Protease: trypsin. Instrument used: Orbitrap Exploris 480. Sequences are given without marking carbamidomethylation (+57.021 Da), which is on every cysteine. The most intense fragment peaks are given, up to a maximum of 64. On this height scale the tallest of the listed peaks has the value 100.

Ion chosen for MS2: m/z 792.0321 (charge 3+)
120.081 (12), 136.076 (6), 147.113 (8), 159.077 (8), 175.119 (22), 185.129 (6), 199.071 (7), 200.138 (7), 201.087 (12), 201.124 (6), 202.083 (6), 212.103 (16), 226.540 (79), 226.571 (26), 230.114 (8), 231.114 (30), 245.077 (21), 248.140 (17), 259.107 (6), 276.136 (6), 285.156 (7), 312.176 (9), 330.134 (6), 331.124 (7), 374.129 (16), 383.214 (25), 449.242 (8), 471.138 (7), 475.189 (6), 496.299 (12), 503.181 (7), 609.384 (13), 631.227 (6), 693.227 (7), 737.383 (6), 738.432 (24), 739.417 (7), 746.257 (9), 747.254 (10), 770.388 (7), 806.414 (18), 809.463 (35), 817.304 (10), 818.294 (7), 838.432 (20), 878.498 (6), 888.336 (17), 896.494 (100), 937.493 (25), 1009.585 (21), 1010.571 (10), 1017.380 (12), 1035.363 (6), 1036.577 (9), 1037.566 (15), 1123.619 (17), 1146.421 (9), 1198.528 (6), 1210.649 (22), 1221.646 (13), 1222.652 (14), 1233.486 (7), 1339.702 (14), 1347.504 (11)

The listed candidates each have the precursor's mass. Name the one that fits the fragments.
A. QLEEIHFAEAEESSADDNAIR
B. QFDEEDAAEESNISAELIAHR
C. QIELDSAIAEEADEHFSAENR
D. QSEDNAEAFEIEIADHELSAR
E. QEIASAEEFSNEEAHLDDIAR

B - QFDEEDAAEESNISAELIAHR. Ion types: b and y; matched: 1 for A, 14 for B, 1 for C, 1 for D and 1 for E.

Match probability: 0.99
Assigned peaks:
imm F	120.081
int. SA	159.077
y1	175.119
int. IA	185.129
int. AE	201.087
int. IS	201.124
int. SN	202.083
int. DE	245.077
a2	248.140
b2-NH3	259.107
b2	276.136
y2	312.176
int. ESN	331.124
b3-NH3	374.129
y3	383.214
y4	496.299
b4-NH3	503.181
y5	609.384
b5-H2O	631.227
y6	738.432
b6-H2O	746.257
b6-NH3	747.254
y14^2+	770.388
y7	809.463
b7-H2O	817.304
b7-NH3	818.294
y8-H2O	878.498
b8-H2O	888.336
y8	896.494
y9	1009.585
b9-H2O	1017.380
y10	1123.619
b10-H2O	1146.421
y11	1210.649
y12	1339.702
b12-H2O	1347.504